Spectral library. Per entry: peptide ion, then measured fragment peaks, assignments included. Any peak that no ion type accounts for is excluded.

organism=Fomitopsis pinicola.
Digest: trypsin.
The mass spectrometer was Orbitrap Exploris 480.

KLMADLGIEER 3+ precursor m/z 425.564
158.093 26 y1-NH3+
175.119 69 y1+
304.160 50 y2+
433.205 100 y3+
444.266 15 b4+
546.289 24 y4+
559.292 58 b5+
603.311 84 y5+
729.392 22 b7+
Assignment confidence: confident